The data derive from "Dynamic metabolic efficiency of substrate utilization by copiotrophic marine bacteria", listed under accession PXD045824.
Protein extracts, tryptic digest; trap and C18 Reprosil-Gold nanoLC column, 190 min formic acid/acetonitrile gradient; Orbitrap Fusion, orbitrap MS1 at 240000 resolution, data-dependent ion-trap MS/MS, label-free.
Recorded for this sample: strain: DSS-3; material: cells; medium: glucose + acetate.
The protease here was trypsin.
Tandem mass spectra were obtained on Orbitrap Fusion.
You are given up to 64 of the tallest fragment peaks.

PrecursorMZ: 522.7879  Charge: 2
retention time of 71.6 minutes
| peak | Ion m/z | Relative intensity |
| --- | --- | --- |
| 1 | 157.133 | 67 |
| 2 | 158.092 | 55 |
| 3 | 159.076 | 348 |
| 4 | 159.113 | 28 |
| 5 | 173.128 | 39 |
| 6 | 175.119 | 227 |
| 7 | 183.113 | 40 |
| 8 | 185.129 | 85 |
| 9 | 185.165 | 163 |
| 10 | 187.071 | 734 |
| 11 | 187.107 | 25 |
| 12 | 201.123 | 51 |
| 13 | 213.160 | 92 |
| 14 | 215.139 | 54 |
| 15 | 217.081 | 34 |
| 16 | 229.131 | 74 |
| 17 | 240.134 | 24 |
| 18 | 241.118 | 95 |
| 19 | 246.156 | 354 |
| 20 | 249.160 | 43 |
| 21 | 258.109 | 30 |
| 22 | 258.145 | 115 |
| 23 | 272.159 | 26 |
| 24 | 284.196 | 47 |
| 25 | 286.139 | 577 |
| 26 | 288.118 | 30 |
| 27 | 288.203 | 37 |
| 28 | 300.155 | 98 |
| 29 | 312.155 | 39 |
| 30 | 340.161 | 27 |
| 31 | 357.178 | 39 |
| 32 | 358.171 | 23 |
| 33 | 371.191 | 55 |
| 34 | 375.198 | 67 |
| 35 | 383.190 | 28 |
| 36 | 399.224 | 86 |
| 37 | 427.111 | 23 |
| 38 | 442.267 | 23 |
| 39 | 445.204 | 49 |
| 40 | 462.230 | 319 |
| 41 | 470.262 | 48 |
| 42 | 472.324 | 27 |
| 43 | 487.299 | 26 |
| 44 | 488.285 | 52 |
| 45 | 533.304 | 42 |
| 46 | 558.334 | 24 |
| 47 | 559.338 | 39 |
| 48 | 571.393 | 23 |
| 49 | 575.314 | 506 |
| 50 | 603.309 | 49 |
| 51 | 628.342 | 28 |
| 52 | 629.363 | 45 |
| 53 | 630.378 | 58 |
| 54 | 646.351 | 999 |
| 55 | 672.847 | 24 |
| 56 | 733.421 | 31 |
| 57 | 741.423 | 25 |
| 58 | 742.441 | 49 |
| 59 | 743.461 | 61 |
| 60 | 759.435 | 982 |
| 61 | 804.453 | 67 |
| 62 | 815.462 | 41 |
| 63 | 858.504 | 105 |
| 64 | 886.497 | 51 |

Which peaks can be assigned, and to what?
157.133 = int(LA-CO), 158.092 = y1-NH3, 159.076 = a2, 173.128 = int(LS-CO), 175.119 = y1, 183.113 = int(LS-H2O), 185.129 = int(LA), 185.165 = int(VL-CO), 187.071 = b2, 201.123 = int(LS), 213.160 = int(VL), 217.081 = int(SE), 229.131 = y2-NH3, 246.156 = y2, 258.145 = a3, 272.159 = int(ALS), 284.196 = int(AVL), 286.139 = b3, 288.118 = int(SEA), 358.171 = y3-NH3, 375.198 = y3, 399.224 = b4, 442.267 = a5, 445.204 = y4-NH3, 462.230 = y4, 470.262 = b5, 575.314 = y5, 628.342 = y6-H2O, 646.351 = y6, 741.423 = y7-H2O, 759.435 = y7, 858.504 = y8

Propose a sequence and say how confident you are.
DAVLALSEAR [99%]
Likely co-fragmented peptide: SAADEVAILR/2 at m/z 522.79, with 288.203 = y2, 472.324 = y4, 571.393 = y5, 815.462 = y7, 886.497 = y8